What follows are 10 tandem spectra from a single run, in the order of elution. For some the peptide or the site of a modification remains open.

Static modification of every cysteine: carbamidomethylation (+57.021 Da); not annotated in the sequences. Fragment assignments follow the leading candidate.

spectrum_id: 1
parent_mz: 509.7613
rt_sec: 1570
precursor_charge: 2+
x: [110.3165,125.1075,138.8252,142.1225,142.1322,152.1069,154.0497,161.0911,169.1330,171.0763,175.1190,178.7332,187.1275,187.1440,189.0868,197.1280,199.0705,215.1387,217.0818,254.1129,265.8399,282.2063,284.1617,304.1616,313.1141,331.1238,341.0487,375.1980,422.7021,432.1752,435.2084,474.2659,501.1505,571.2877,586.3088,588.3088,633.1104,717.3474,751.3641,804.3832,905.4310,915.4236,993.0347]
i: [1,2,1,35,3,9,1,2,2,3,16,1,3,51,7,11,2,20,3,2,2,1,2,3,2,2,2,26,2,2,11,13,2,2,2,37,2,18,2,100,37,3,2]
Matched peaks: 175.1190 y1 | 304.1616 y2 | 375.1980 y3 | 474.2659 y4 | 588.3088 y5 | 717.3474 y6 | 804.3832 y7 | 905.4310 y8 | 215.1387 b2 | 571.2877 y5-NH3 | 197.1280 b2-H2O | 284.1617 b3-H2O | 187.1440 a2 | 161.0911 internal-TS-CO | 171.0763 internal-TS-H2O | 189.0868 internal-TS | 199.0705 internal-SE-H2O | 217.0818 internal-SE | 313.1141 internal-SEN-H2O | 331.1238 internal-SEN | 432.1752 internal-TSEN
Peptide candidates:
#1 ITSENVAER - very strong

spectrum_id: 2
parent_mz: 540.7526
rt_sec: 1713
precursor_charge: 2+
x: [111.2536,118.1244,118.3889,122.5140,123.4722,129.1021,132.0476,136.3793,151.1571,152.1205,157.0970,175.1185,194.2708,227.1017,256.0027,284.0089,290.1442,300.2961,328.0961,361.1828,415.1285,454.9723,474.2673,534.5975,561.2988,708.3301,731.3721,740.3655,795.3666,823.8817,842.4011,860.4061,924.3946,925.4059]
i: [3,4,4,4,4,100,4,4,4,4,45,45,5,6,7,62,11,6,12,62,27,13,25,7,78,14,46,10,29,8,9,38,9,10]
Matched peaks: 175.1185 y1 | 290.1442 y2 | 361.1828 y3 | 474.2673 y4 | 561.2988 y5 | 708.3301 y6 | 795.3666 y7 | 157.0970 b2 | 731.3721 y7-CH4SO | 860.4061 y8-CH4SO | 129.1021 a2
Peptide candidates:
#1 GVESM[Oxidation]SLADR - very strong

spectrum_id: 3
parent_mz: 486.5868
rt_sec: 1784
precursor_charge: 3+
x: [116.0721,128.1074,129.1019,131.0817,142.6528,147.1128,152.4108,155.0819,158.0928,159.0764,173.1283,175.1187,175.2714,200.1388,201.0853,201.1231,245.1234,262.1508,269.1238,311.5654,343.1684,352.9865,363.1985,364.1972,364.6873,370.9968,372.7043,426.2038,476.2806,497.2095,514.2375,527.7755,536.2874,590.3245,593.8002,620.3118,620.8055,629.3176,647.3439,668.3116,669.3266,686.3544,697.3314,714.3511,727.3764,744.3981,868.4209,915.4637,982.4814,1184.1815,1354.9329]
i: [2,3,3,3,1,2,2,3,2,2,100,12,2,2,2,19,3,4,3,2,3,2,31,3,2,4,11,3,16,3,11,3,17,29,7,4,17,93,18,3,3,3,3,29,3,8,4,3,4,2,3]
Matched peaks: 175.1187 y1 | 262.1508 y2 | 363.1985 y3 | 476.2806 y4 | 590.3245 y5 | 647.3439 y6 | 744.3981 y7 | 372.7043 y7++ | 915.4637 y9 | 536.2874 y10++ | 593.8002 y11++ | 629.3176 y12++ | 201.1231 b2 | 714.3511 b7 | 868.4209 b9 | 158.0928 y1-NH3 | 245.1234 y2-NH3 | 727.3764 y7-NH3 | 527.7755 y10-NH3++ | 620.3118 y12-H2O++ | 620.8055 y12-NH3++ | 697.3314 b7-NH3 | 426.2038 b9-NH3++ | 173.1283 a2 | 686.3544 a7 | 155.0819 internal-PG | 269.1238 internal-GNP
Peptide candidates:
#1 SLADRGNPGNITSR - very strong

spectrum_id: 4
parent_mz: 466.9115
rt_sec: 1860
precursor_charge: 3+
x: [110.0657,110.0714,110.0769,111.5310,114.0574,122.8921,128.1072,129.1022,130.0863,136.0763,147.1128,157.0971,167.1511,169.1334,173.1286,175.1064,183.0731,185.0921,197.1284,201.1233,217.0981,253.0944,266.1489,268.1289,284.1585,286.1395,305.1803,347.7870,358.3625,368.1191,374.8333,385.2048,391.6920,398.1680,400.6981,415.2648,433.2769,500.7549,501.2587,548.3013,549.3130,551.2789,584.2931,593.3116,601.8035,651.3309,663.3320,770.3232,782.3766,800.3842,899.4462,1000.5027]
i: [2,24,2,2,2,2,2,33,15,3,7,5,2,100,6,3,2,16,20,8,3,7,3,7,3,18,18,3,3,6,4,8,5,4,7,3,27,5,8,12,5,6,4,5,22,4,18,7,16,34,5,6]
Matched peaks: 147.1128 y1 | 305.1803 y3 | 433.2769 y4 | 548.3013 y5 | 663.3320 y6 | 800.3842 y7 | 400.6981 y7++ | 899.4462 y8 | 1000.5027 y9 | 500.7549 y9++ | 551.2789 y10++ | 601.8035 y11++ | 651.3309 y12++ | 197.1284 b2 | 129.1022 y1-H2O | 130.0863 y1-NH3 | 415.2648 y4-H2O | 782.3766 y7-H2O | 391.6920 y7-H2O++ | 169.1334 a2 | 173.1286 internal-VT-CO | 201.1233 internal-VT | 253.0944 internal-HD | 368.1191 internal-HDD | 110.0714 immonium H
Peptide candidates:
#1 PVTTTVHDDKGTK - very strong

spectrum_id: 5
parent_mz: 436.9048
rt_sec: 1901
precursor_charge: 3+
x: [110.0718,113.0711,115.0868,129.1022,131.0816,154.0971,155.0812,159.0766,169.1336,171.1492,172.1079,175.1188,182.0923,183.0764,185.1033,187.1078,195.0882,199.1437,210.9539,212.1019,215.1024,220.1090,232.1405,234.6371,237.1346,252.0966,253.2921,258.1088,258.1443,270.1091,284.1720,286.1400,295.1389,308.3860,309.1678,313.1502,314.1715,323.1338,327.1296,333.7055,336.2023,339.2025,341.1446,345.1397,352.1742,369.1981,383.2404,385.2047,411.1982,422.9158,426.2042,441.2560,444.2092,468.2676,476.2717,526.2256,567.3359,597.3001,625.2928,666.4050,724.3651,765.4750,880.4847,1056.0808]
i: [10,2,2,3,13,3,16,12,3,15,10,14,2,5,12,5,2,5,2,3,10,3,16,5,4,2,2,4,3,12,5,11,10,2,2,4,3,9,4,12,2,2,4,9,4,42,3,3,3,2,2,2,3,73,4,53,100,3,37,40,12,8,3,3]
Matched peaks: 175.1188 y1 | 232.1405 y2 | 369.1981 y3 | 185.1033 y3++ | 468.2676 y4 | 234.6371 y4++ | 567.3359 y5 | 284.1720 y5++ | 666.4050 y6 | 333.7055 y6++ | 765.4750 y7 | 383.2404 y7++ | 476.2717 y9++ | 352.1742 y3-NH3 | 182.0923 b2-H2O | 183.0764 b2-NH3 | 270.1091 b3-NH3 | 341.1446 b4-NH3 | 411.1982 b5-H2O | 526.2256 b6-H2O | 625.2928 b7-H2O | 724.3651 b8-H2O | 172.1079 a2 | 131.0816 internal-AS-CO | 159.0766 internal-AS | 171.1492 internal-VV-CO | 187.1078 internal-DV-CO | 195.0882 internal-HG | 199.1437 internal-VV | 215.1024 internal-DV | 237.1346 internal-VH | 258.1088 internal-AAD | 286.1400 internal-ADV | 314.1715 internal-DVV | 336.2023 internal-VVH | 345.1397 internal-SAAD | 385.2047 internal-ADVV | 110.0718 immonium H
Peptide candidates:
#1 QASAADVVVVHGR - very strong

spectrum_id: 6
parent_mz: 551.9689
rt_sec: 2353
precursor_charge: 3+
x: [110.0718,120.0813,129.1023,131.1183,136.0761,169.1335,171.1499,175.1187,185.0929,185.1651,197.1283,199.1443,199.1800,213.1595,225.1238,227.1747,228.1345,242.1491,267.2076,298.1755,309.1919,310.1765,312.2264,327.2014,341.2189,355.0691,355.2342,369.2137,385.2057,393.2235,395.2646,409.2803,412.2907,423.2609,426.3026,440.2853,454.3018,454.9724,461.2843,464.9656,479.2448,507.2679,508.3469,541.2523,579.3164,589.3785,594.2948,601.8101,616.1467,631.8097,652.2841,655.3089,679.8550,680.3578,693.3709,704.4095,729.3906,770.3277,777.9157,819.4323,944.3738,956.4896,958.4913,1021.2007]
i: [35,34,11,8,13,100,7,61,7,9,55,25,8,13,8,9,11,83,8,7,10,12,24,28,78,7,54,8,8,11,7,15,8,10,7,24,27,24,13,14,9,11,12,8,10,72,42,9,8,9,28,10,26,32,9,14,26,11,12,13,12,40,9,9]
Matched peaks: 175.1187 y1 | 461.2843 y4 | 589.3785 y5 | 704.4095 y6 | 819.4323 y7 | 956.4896 y8 | 679.8550 y12++ | 729.3906 y13++ | 777.9157 y14++ | 197.1283 b2 | 169.1335 a2 | 298.1755 internal-PVT | 110.0718 immonium H | 680.3578 y12++ M+1
Peptide candidates:
#1 VPVTTTVHDDKGTKR - very strong

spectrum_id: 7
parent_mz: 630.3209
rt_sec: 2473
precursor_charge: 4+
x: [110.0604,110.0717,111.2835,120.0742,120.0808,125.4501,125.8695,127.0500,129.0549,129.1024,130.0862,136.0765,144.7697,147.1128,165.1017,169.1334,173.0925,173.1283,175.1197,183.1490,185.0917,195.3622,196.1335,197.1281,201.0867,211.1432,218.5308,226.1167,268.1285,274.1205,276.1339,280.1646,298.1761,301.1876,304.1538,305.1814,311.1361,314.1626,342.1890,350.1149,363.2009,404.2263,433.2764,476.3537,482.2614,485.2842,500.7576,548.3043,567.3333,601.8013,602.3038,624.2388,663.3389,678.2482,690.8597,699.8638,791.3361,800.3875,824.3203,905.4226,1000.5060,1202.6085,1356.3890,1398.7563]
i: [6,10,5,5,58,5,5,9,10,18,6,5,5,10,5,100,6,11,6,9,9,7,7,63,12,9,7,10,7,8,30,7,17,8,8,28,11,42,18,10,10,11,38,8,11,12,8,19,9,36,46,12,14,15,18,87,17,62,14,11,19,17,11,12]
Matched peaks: 147.1128 y1 | 305.1814 y3 | 433.2764 y4 | 548.3043 y5 | 663.3389 y6 | 800.3875 y7 | 1000.5060 y9 | 500.7576 y9++ | 1202.6085 y11 | 601.8013 y11++ | 699.8638 y13++ | 129.1024 y1-H2O | 130.0862 y1-NH3 | 690.8597 y13-H2O++ | 280.1646 internal-PVT-H2O | 298.1761 internal-PVT | 110.0717 immonium H | 120.0808 immonium F | 602.3038 y11++ M+1
Peptide candidates:
#1 SKGCFQAEIVPVTTTVHDDKGTK - strong

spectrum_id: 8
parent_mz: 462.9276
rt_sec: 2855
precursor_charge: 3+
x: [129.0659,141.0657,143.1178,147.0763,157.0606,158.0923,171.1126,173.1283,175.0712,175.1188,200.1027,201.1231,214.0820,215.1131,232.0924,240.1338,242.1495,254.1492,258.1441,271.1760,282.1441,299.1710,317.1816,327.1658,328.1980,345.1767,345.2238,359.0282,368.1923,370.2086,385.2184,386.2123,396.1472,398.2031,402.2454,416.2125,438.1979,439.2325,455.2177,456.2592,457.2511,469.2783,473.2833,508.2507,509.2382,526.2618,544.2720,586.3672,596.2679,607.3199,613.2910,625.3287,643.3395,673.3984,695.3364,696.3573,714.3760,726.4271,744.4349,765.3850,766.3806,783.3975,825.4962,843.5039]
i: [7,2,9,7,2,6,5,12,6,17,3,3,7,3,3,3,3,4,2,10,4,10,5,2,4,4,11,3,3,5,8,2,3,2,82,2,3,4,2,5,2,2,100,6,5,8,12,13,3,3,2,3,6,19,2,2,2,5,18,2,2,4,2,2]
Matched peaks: 175.1188 y1 | 345.2238 y3 | 402.2454 y4 | 473.2833 y5 | 586.3672 y6 | 673.3984 y7 | 744.4349 y8 | 843.5039 y9 | 175.0712 b2 | 232.0924 b3 | 345.1767 b4 | 544.2720 b6 | 643.3395 b7 | 714.3760 b8 | 158.0923 y1-NH3 | 271.1760 y2-NH3 | 328.1980 y3-NH3 | 385.2184 y4-NH3 | 456.2592 y5-NH3 | 726.4271 y8-H2O | 825.4962 y9-H2O | 157.0606 b2-H2O | 214.0820 b3-H2O | 327.1658 b4-H2O | 526.2618 b6-H2O | 625.3287 b7-H2O | 783.3975 b9-H2O | 147.0763 a2 | 317.1816 a4 | 457.2511 p-NH3+++ | 129.0659 internal-AG | 143.1178 internal-GL-CO | 171.1126 internal-GL | 173.1283 internal-SI-CO | 200.1027 internal-QA | 201.1231 internal-SI | 240.1338 internal-SGL-H2O | 242.1495 internal-LQ | 258.1441 internal-SGL | 299.1710 internal-GLQ | 370.2086 internal-GLQA
Peptide candidates:
#1 SSGLQAVASIAGGIR - very strong

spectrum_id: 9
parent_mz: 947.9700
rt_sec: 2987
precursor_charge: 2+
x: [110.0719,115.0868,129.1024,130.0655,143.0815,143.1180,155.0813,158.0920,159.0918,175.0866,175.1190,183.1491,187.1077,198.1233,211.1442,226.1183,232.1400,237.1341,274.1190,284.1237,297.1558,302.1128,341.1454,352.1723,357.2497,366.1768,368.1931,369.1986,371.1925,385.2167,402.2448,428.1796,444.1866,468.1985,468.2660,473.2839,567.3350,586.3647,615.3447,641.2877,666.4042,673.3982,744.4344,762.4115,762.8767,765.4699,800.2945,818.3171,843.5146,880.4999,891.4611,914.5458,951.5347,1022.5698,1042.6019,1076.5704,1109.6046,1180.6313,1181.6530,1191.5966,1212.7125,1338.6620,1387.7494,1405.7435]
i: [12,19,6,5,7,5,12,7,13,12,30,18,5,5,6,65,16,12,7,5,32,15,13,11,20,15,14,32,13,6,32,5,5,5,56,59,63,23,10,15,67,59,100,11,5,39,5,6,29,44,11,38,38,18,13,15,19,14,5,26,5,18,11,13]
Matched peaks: 175.1190 y1 | 232.1400 y2 | 369.1986 y3 | 468.2660 y4 | 567.3350 y5 | 666.4042 y6 | 765.4699 y7 | 880.4999 y8 | 951.5347 y9 | 1022.5698 y10 | 1109.6046 y11 | 1180.6313 y12 | 1405.7435 y14 | 274.1190 b2 | 158.0920 y1-NH3 | 352.1723 y3-NH3 | 1387.7494 y14-H2O | 226.1183 internal-GAP | 297.1558 internal-APQ | 368.1931 internal-APQA | 110.0719 immonium H
Peptide candidates:
#1 CLSGAPQASAADVVVVHGR at M+1 - moderate
#2 CLSGAPQ[Deamidated]ASAADVVVVHGR - very weak
The extra dalton could be deamidation or an isotope peak.

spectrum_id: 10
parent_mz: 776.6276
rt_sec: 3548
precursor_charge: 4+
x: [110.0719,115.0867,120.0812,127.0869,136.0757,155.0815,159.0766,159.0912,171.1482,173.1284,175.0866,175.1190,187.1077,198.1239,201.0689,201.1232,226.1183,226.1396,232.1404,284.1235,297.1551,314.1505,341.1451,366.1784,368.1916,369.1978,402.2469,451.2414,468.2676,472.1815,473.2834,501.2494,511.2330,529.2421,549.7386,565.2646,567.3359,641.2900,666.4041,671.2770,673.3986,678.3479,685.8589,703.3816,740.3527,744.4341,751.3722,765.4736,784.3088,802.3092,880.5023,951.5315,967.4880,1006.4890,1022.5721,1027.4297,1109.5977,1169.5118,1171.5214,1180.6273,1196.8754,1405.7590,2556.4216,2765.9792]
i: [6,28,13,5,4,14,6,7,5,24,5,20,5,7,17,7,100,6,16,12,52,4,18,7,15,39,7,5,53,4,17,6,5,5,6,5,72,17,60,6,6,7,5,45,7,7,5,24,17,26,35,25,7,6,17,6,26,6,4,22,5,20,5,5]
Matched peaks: 175.1190 y1 | 232.1404 y2 | 369.1978 y3 | 468.2676 y4 | 567.3359 y5 | 666.4041 y6 | 765.4736 y7 | 880.5023 y8 | 951.5315 y9 | 1022.5721 y10 | 1109.5977 y11 | 1405.7590 y14 | 703.3816 y14++ | 284.1235 b3 | 451.2414 y4-NH3 | 159.0766 internal-AS | 173.1284 internal-LS-CO | 198.1239 internal-PQ-CO | 201.1232 internal-LS | 226.1183 internal-PQ | 297.1551 internal-PQA | 368.1916 internal-PQAA | 110.0719 immonium H | 159.0912 immonium W
Peptide candidates:
#1 PADSGWMPQAAPCLSGAPQASAADVVVVHGR at M+1 - strong

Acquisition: The sample originates from Homo sapiens. Spectra were acquired by HCD fragmentation.